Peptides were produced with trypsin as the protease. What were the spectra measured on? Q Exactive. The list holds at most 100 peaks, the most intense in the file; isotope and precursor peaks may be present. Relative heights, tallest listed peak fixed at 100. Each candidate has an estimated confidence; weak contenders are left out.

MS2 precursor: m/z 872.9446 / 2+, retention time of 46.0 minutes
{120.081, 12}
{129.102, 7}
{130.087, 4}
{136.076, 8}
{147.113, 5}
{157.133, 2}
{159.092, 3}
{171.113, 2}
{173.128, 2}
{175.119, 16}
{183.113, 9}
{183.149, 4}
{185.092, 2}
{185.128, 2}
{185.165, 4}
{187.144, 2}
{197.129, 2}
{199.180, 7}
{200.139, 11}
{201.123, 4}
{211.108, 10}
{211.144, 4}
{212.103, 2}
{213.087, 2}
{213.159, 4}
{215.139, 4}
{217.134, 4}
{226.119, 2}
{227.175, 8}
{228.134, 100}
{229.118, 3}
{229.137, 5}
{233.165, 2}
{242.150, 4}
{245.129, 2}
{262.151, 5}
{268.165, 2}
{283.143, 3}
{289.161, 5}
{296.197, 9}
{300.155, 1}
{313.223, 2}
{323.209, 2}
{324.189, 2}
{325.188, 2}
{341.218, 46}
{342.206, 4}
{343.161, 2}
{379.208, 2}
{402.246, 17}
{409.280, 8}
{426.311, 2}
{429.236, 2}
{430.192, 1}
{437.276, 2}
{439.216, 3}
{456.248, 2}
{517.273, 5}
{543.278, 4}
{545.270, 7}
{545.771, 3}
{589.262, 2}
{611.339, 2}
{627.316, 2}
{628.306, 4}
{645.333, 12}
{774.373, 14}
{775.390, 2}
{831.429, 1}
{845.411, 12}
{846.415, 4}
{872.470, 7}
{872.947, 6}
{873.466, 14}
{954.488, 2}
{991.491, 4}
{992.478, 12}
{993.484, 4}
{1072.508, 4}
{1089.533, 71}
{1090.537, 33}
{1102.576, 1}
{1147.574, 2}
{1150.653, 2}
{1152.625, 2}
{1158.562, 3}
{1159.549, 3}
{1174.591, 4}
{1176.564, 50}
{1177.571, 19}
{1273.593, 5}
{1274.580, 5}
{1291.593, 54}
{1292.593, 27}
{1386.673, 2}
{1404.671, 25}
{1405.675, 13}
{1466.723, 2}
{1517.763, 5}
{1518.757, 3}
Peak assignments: y1 175.12; y2 289.16; y3 402.25; y4 517.27; y5 645.33; y6 774.37; y7 845.41; y8 992.48; y9 1089.53; y9^2 545.27; y10 1176.56; y11 1291.59; y12 1404.67; y13 1517.76; b2 228.13; b3 341.22; y5-H2O 627.32; y5-NH3 628.31; y9-NH3 1072.51; y10-H2O 1158.56; y12-H2O 1386.67; b2-NH3 211.11; b3-H2O 323.21; b3-NH3 324.19; b4-NH3 437.28; b9-NH3 954.49; a2 200.14; a3 313.22; prec^2 872.95; internal SP 185.09; internal LL-CO 199.18; internal LD-CO 201.12; internal PF-CO 217.13; internal LL 227.18; internal LD 229.12; internal PF 245.13; internal DLN 343.16; internal LLDS 429.24; internal NLLD 456.25; imm(F) 120.08; b2 13C 229.14; y9^2 13C 545.77; y7 13C 846.42; y8 13C 993.48; y9 13C 1090.54; y10 13C 1177.57; y11 13C 1292.59; y12 13C 1405.68; y13 13C 1518.76
Peptide: LNLLDSPFAEQDLNR [confident, 99%]
Elemental formula: C76H121N21O26
Calculated monoisotopic mass: 1743.8792 Da
Explained intensity: 78%
Bond coverage: 13 of 14
Observed mass: 1743.875 Da
Order taken from the database: L1-N2